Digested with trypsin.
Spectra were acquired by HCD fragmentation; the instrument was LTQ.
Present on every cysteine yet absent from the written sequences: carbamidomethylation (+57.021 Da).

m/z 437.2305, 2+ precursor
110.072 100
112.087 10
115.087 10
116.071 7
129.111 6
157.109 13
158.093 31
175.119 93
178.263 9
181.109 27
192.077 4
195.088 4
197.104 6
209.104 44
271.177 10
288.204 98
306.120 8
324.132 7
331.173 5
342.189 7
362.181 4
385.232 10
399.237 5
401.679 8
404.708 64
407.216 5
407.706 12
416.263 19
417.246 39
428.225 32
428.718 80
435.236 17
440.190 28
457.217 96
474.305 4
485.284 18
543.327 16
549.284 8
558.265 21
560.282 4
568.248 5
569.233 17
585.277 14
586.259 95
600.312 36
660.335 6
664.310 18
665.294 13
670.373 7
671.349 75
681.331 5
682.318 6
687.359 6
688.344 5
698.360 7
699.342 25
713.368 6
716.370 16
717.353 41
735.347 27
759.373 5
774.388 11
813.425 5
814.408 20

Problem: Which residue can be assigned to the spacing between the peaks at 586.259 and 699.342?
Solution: For a gap of 113.083, the match is leucine or isoleucine (L/I), with residue mass 113.084.

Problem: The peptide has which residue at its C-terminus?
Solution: Arginine, written R.

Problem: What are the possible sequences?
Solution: RGQDQ(deam)LR [firm, 99%]

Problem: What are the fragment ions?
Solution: 112.087 imm. R-NH3, 157.109 y1-H2O, 158.093 y1-NH3, 175.119 y1, 197.104 b2-NH3, 271.177 y2-NH3, 288.204 y2, 342.189 b3, 399.237 y3-H2O, 417.246 y3, 428.225 p-H2O++, 428.718 p-NH3++, 440.190 b4-NH3, 457.217 b4, 558.265 a5, 568.248 b5-H2O, 569.233 b5-NH3, 586.259 b5, 660.335 y5, 671.349 a6, 681.331 b6-H2O, 682.318 b6-NH3, 699.342 b6, 717.353 y6

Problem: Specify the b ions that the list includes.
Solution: b3, b4, b5 and b6.

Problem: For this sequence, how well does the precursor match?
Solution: Theoretical m/z = 437.2305, thus error = 0.0 ppm.

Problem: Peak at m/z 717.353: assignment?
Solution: The annotation at m/z 717.353 is y6, which stands for the last 6 residues (GQDQLR), charge 1+.

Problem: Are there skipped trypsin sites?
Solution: The missed-cleavage count is 1, with no cut after R1.